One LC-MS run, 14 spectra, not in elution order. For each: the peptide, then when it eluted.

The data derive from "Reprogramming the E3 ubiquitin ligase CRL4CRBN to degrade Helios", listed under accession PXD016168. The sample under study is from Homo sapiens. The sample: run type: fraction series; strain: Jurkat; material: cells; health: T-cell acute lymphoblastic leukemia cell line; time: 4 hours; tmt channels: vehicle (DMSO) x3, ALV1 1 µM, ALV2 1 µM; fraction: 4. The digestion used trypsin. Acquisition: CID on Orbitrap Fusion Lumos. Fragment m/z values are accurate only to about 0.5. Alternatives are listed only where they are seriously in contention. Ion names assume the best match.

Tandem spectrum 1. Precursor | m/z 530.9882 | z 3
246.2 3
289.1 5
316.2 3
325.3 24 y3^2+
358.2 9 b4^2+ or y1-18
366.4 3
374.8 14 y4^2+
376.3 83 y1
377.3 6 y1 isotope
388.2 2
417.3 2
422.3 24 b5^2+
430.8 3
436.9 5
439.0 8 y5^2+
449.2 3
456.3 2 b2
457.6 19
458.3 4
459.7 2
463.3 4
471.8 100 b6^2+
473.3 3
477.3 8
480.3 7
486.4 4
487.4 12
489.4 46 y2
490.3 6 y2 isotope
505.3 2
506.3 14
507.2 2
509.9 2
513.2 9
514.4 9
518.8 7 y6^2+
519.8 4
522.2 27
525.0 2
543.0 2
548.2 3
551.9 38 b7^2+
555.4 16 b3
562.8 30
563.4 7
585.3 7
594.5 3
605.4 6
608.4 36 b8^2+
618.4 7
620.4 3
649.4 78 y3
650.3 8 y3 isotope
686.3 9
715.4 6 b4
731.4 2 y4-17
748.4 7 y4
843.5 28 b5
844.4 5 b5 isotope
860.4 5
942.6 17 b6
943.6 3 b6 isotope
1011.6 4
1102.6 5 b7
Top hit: [+229.1629]-LLVC[+57.0215]QVC[+57.0215]IK[+229.1629] - high
Retention time: 131.8 min

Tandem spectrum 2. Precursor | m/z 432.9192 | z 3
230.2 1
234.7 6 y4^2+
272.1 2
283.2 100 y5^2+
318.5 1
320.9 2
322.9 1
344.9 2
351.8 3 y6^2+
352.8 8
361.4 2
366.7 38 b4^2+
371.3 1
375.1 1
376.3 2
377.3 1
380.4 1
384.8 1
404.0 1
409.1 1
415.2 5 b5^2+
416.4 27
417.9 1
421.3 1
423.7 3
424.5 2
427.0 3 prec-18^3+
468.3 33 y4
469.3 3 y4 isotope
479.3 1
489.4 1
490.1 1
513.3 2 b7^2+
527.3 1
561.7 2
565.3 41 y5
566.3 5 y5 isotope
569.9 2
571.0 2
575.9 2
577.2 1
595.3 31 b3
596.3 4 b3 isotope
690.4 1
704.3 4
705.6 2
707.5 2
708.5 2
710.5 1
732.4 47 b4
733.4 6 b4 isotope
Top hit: [+229.1629]-FFAHPPVPR - high
Retention time: 61.8 min

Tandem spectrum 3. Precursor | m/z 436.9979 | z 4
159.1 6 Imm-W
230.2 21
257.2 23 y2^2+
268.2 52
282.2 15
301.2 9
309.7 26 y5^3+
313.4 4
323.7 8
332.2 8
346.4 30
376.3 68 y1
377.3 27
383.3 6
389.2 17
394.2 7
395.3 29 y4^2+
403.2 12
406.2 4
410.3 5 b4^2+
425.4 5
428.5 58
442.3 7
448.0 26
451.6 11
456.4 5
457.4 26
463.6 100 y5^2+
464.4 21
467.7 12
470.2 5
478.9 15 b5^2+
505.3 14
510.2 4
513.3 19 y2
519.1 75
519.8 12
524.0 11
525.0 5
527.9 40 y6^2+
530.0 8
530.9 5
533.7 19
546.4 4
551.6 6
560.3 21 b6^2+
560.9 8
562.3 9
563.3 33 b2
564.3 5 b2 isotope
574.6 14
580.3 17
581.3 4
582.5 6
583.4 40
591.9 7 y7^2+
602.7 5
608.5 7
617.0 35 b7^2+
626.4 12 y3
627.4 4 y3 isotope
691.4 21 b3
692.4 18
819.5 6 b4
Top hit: [+229.1629]-FWQQHYLHK[+229.1629] - high
Retention time: 60.4 min

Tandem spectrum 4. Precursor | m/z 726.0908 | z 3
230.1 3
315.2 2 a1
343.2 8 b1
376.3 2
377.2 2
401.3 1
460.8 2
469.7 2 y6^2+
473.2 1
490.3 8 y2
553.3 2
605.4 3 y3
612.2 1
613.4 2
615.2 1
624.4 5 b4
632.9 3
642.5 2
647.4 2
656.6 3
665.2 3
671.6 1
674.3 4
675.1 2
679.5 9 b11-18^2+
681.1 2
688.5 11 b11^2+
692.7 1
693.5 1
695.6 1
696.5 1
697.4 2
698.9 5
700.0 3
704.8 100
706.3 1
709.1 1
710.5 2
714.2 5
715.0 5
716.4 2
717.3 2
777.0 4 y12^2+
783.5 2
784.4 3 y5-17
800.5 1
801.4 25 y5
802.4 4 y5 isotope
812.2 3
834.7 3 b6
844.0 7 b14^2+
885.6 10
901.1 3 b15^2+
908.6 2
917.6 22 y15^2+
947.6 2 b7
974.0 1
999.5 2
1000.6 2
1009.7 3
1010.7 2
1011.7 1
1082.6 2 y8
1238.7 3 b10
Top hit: [+229.1629]-LPIAPLIM[+15.9949]GSHPVDNK[+229.1629] - high
Retention time: 131.5 min

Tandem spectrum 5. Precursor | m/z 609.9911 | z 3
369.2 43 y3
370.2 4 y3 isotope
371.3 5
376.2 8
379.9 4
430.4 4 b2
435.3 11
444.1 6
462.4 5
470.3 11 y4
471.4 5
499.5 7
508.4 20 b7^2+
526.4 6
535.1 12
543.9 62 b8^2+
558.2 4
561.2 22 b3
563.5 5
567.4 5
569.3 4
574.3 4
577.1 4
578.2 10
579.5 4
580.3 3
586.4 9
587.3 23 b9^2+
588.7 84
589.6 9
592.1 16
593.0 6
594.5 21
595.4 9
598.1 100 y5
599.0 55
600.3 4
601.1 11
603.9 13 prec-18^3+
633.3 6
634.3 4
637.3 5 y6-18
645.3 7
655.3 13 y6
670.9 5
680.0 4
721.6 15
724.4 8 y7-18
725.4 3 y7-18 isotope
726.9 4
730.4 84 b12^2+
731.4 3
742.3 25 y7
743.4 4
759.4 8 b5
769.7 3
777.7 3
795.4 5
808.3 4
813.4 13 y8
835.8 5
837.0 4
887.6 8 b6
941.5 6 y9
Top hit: [+229.1629]-LSMPTQQASGQTPPR - high
Retention time: 45.1 min

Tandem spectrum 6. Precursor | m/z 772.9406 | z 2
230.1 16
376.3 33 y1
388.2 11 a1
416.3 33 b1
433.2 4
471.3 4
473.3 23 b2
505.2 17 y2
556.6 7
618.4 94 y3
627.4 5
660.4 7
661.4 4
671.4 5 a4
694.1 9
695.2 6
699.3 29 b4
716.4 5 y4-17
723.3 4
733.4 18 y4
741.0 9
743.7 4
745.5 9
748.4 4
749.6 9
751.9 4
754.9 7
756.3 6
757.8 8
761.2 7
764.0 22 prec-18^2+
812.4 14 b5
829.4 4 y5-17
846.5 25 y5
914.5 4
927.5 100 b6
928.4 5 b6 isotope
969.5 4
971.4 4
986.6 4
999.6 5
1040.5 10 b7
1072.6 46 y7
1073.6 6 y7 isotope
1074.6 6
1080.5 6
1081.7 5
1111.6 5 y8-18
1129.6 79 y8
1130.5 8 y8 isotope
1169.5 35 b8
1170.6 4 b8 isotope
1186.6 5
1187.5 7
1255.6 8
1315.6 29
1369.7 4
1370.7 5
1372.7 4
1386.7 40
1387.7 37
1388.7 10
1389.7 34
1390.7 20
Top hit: [+229.1629]-WGPELDIEK[+229.1629] - high
Retention time: 129.7 min

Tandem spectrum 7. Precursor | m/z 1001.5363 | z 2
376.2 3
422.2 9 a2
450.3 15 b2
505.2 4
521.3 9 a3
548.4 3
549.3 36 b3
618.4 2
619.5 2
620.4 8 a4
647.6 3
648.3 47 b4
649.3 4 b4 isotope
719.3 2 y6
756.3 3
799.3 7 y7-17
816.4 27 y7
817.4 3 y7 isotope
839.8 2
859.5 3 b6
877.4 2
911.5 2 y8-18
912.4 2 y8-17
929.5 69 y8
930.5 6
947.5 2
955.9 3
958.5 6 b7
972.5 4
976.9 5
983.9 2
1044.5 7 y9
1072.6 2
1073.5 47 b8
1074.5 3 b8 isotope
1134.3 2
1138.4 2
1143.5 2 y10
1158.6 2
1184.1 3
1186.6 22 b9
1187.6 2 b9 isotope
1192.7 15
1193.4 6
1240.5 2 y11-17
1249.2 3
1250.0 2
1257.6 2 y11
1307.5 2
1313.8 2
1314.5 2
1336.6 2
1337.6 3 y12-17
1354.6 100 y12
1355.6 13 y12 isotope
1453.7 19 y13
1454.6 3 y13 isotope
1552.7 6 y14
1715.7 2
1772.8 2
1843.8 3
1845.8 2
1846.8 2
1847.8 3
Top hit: [+229.1629]-GYVVPNVDLPPLC[+57.0215]SSR - high
Retention time: 150.4 min

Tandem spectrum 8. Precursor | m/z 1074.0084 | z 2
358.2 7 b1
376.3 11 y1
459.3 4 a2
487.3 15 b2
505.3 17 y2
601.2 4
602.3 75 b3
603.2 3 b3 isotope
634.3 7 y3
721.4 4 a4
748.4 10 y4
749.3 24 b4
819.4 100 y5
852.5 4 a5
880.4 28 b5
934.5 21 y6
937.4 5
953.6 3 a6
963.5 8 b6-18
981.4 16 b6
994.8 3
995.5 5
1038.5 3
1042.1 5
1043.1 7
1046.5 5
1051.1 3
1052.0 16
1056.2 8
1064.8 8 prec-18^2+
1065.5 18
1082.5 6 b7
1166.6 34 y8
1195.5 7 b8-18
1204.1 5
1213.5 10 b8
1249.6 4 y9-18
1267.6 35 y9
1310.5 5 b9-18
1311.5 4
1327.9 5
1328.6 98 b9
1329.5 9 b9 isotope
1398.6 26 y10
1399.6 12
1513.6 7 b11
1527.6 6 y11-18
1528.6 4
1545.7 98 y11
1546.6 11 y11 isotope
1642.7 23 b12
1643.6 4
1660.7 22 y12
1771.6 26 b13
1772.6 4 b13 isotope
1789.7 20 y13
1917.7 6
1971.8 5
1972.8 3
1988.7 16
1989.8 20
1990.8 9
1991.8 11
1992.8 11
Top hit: [+229.1629]-QEDFMTTMDANEEK[+229.1629] - high
Retention time: 81.6 min

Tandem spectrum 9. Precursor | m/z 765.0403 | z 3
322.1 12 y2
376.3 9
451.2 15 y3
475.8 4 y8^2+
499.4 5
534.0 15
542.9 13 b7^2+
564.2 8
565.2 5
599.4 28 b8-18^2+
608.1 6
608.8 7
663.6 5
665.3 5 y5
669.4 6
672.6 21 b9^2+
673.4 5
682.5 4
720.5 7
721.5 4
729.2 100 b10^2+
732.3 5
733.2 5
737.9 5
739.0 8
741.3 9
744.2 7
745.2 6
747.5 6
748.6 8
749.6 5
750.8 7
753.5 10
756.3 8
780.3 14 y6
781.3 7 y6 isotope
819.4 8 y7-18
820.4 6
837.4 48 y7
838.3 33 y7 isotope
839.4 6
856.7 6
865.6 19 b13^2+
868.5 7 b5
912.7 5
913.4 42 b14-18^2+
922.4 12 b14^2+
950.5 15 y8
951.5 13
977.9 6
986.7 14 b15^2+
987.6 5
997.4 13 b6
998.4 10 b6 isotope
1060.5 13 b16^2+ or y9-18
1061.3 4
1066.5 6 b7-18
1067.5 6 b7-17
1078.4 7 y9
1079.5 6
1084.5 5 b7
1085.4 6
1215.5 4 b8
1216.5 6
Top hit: [+229.1629]-M[+15.9949]SQYLESMQIGDTIEFR - high
Retention time: 154.1 min

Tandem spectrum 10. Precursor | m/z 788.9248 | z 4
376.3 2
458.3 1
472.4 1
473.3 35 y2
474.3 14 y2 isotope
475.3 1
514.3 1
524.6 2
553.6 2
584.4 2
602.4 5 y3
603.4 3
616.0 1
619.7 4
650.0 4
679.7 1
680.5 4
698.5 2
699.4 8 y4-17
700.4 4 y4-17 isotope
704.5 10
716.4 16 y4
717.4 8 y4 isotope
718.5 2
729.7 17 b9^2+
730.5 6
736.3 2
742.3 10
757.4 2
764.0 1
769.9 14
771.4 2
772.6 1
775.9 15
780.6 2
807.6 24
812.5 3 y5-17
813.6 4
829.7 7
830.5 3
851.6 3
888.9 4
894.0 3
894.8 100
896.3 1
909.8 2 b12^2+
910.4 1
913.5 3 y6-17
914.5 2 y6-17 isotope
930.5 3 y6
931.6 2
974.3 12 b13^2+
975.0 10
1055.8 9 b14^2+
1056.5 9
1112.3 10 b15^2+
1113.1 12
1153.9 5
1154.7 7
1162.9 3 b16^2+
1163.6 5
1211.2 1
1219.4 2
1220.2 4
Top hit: [+229.1629]-SK[+229.1629]PESNEQVLSC[+57.0215]EYITLNEPK[+229.1629] - high
Retention time: 109.6 min

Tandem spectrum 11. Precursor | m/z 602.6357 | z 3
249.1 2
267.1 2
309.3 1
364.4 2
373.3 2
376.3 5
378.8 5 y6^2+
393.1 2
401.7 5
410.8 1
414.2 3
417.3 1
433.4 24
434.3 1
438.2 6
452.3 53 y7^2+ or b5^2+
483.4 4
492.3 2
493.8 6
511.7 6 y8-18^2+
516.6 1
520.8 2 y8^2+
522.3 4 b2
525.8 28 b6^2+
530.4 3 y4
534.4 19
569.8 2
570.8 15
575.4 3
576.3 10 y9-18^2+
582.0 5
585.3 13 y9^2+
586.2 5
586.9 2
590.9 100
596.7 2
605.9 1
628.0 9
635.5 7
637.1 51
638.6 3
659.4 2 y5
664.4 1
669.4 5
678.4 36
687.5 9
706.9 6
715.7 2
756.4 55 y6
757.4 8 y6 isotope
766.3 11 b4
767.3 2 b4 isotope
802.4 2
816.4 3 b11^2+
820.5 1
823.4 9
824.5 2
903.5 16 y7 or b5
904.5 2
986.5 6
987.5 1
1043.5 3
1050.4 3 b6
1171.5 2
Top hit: [+229.1629]-EYDEHFPEIIER - high
Retention time: 74.3 min

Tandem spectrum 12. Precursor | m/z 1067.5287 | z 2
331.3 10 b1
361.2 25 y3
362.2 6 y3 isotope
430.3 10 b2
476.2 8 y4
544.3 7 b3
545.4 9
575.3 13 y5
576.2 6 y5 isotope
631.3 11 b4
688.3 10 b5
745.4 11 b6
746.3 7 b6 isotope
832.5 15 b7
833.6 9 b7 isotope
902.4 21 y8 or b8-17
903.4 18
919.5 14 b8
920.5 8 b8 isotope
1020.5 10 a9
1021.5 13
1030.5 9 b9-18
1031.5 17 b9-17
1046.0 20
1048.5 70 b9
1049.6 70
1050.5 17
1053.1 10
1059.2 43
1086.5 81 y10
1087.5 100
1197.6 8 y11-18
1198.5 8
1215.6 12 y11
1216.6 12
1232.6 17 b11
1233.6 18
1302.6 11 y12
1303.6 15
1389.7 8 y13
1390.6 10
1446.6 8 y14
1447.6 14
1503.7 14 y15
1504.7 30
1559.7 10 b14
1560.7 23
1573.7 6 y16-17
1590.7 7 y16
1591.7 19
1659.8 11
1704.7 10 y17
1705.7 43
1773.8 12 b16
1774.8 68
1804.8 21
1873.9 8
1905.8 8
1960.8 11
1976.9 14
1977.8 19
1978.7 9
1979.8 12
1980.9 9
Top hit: [+229.1629]-TVNSGGSSEPSPTEVDVSR - high
Retention time: 29.7 min

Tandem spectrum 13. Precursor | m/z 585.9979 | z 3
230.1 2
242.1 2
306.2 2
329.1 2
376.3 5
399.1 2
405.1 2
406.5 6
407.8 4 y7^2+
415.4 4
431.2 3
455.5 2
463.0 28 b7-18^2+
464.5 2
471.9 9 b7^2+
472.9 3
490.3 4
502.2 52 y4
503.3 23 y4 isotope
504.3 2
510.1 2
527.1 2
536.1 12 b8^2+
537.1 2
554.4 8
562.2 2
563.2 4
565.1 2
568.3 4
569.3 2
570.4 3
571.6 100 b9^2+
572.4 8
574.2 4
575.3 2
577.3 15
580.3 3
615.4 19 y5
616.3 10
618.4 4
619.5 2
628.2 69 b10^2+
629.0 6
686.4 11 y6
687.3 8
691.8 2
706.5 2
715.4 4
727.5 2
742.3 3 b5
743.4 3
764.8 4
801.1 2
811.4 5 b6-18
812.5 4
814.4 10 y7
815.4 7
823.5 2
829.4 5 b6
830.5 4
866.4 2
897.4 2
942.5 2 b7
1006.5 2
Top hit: [+229.1629]-QLEAASLQAIPTER - high
Retention time: 85.4 min

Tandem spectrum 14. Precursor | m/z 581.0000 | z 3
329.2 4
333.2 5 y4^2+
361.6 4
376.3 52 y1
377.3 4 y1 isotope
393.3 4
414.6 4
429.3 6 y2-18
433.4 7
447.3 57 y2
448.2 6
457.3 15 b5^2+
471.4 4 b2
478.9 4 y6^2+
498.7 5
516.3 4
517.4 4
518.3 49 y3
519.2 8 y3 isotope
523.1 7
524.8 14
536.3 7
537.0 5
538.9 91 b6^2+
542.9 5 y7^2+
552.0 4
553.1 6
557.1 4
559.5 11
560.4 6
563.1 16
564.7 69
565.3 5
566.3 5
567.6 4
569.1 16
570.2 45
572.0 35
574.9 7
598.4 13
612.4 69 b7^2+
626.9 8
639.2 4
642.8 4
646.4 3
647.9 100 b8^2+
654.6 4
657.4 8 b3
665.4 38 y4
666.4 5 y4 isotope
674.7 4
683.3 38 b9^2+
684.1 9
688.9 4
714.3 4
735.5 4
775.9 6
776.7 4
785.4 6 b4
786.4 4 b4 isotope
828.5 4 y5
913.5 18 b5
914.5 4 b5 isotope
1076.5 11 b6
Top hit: [+229.1629]-QIWQQYFAAK[+229.1629] - high
Retention time: 151.9 min